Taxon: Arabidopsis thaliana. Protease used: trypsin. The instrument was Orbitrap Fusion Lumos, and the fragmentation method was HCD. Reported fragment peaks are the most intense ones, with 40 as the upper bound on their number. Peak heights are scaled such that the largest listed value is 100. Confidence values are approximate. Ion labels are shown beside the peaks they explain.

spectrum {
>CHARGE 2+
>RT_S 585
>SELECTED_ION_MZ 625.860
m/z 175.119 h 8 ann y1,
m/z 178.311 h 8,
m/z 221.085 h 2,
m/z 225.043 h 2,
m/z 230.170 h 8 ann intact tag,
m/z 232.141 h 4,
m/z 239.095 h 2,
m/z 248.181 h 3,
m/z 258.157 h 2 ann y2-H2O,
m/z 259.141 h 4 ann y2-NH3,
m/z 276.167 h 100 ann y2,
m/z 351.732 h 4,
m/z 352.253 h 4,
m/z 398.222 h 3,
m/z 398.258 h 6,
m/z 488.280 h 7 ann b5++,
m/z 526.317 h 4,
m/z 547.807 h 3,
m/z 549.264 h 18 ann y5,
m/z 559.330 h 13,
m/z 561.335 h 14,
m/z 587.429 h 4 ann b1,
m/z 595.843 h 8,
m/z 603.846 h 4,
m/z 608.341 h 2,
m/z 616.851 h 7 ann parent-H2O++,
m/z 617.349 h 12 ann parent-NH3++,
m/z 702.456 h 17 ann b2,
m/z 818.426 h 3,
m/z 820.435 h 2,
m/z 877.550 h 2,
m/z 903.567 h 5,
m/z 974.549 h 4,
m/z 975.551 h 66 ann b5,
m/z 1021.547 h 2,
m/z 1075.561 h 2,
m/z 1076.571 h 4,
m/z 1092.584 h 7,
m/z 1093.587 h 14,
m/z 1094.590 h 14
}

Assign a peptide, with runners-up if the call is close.
(tmt)-K(tmt)DTGDTR (fairly high, 95%)

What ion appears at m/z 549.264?
The ion at m/z 549.264 is y5, corresponding to the last 5 residues (TGDTR), charge 1+.

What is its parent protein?
UDP-glucose 6-dehydrogenase 1 (UGD1, Q9FZE1), residues 336 to 342 (shared; other genes: 4).

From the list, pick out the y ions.
y1, y2 and y5.